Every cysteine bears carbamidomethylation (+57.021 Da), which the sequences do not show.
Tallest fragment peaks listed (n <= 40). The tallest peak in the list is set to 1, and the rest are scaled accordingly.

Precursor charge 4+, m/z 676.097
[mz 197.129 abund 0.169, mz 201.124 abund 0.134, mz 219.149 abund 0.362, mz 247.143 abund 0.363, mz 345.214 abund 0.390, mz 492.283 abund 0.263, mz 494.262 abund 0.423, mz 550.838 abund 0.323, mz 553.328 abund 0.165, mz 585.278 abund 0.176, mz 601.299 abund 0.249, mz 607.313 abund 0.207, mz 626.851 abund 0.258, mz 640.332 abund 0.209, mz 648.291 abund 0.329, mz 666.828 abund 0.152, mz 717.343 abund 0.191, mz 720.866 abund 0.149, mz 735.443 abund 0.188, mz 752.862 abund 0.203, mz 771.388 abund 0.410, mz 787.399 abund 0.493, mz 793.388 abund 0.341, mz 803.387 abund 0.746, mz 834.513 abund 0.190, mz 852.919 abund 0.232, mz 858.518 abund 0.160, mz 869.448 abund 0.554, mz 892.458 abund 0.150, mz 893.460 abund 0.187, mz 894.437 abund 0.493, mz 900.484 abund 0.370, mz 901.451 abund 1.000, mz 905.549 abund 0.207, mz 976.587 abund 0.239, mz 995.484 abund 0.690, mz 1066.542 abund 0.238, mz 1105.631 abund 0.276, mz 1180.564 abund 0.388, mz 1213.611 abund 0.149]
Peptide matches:
- ADKPVEFLPVTAEM(ox)TATSLHSERR (confidence 0.90)
Modifications: oxidation on M14
Elemental formula: C116H189N33O39S
Theoretical neutral mass: 2700.3541 Da
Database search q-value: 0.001
Neutral mass: 2700.359 Da
Residues whose order the peaks leave open: A1-E6, E13-R24
Labelled peaks:
[mz 197.129 abund 0.169 ?, mz 201.124 abund 0.134 ?, mz 219.149 abund 0.362 ?, mz 247.143 abund 0.363 b5-H2O++, mz 345.214 abund 0.390 ?, mz 492.283 abund 0.263 ?, mz 494.262 abund 0.423 b5-NH3, mz 550.838 abund 0.323 ?, mz 553.328 abund 0.165 ?, mz 585.278 abund 0.176 ?, mz 601.299 abund 0.249 y16+++, mz 607.313 abund 0.207 ?, mz 626.851 abund 0.258 ?, mz 640.332 abund 0.209 b6, mz 648.291 abund 0.329 ?, mz 666.828 abund 0.152 ?, mz 717.343 abund 0.191 y12++, mz 720.866 abund 0.149 y13-CH4SO++, mz 735.443 abund 0.188 ?, mz 752.862 abund 0.203 y13++, mz 771.388 abund 0.410 y14-CH4SO++, mz 787.399 abund 0.493 b7, mz 793.388 abund 0.341 ?, mz 803.387 abund 0.746 y14++, mz 834.513 abund 0.190 ?, mz 852.919 abund 0.232 y15++, mz 858.518 abund 0.160 ?, mz 869.448 abund 0.554 y16-CH4SO++, mz 892.458 abund 0.150 ?, mz 893.460 abund 0.187 ?, mz 894.437 abund 0.493 ?, mz 900.484 abund 0.370 b8, mz 901.451 abund 1.000 y16++, mz 905.549 abund 0.207 ?, mz 976.587 abund 0.239 ?, mz 995.484 abund 0.690 ?, mz 1066.542 abund 0.238 ?, mz 1105.631 abund 0.276 ?, mz 1180.564 abund 0.388 ?, mz 1213.611 abund 0.149 ?]
Apparently also in the isolation window: ATGQTTWDFPTK (2+), giving y3 at 345.214, y4 at 492.283, y5 at 607.313, y6 at 793.388, y7 at 894.437, y8 at 995.484, y10 at 1180.564

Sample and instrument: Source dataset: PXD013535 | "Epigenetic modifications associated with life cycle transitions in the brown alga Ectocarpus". This sample is of Ectocarpus siliculosus origin. Sample details: strain: Ec32; material: histones from isolated nuclei; extract: acid-extracted histones, SDS-PAGE gel band, protease digest. Digest: trypsin. The measurements used Q Exactive HF-X as the mass spectrometer and HCD for fragmentation.